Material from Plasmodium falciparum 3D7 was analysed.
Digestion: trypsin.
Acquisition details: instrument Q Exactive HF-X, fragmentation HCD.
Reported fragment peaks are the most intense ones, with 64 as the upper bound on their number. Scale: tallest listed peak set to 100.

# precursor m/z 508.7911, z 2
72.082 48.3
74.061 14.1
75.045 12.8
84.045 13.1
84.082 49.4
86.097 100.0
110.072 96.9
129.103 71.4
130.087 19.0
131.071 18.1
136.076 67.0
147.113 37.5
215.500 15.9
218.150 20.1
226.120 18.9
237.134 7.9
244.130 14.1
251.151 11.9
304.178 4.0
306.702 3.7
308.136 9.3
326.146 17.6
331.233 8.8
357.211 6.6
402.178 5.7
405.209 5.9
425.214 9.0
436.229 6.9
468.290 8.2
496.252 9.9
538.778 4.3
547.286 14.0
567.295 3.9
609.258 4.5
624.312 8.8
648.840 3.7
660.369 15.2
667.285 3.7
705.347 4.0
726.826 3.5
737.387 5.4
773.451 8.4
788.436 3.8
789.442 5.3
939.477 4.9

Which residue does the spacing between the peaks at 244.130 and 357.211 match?
A gap of 113.081 fits leucine or isoleucine (L/I), residue mass 113.084.

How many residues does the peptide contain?
The peptide is 11 residues long.

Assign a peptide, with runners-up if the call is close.
GSVLIAASGNK
Confidence: 99%

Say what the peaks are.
{"immonium V": 72.082, "immonium K-NH3": 84.082, "immonium L/I": 86.097, "y1-H2O+": 129.103, "y1-NH3+": 130.087, "y1+": 147.113, "b3-H2O+": 226.120, "b3+": 244.130, "b4+": 357.211, "y4+": 405.209, "y6+": 547.286, "y7+": 660.369, "y8+": 773.451}
Probable second peptide in the scan: TSHVAQIYGHEDNIHLAK/4 at m/z 509.01, with y2+ 218.150, b3+ 326.146, y3+ 331.233, b4+ 425.214, y4+ 468.290, b5+ 496.252, b6+ 624.312